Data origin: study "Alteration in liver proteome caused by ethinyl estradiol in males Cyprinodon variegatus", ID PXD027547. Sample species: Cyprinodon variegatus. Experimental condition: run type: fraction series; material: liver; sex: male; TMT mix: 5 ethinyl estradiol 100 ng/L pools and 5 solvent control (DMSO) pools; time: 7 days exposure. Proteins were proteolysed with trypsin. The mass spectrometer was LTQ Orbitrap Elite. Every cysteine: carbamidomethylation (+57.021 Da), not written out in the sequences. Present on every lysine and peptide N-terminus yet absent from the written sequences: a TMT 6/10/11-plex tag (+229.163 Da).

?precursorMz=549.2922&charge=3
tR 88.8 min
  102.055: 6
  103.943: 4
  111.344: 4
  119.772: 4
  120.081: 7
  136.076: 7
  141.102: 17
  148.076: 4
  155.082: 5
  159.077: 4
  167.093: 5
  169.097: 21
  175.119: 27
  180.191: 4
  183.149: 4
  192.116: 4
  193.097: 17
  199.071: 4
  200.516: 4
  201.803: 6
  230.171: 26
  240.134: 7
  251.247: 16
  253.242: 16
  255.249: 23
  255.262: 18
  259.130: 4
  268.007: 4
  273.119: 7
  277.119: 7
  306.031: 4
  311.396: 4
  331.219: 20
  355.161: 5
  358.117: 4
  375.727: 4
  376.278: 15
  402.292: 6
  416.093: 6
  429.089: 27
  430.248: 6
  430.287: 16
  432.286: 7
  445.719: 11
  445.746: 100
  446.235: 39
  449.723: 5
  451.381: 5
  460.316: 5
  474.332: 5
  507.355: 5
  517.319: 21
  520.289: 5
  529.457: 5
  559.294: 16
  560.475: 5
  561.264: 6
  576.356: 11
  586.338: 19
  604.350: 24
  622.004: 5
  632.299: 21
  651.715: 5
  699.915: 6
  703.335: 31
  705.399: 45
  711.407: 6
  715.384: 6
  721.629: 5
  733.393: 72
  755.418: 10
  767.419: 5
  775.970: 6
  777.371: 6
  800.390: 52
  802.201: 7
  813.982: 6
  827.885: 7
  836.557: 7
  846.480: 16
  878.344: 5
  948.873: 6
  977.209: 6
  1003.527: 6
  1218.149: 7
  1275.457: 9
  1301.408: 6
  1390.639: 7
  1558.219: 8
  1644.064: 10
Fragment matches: immonium E 102.055 | y1 175.119 | intact tag 230.171 | PAA internal 240.134 | y2-NH3 273.119 | b1 331.219 | PAAD internal 355.161 | a2 402.292 | b2 430.287 | y4 446.235 | b3 517.319 | y5 561.264 | a4 576.356 | b4-H2O 586.338 | b4 604.350 | y6 632.299 | y7 703.335 | a5 705.399 | b5-H2O 715.384 | b5 733.393 | y8 800.390 | b6 846.480
Best match: TVSSEIPAADGVDR - 0.99
PTMs: only the fixed ones; Formula: C66[13C]4H117N18[15N]O26; Intensity explained: 44%; Cleavages seen: 11 of 13; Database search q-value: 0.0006; From protein: Amine oxidase (A0A3Q2EA73); Position in protein: 46-59; Taxon: Cyprinodon variegatus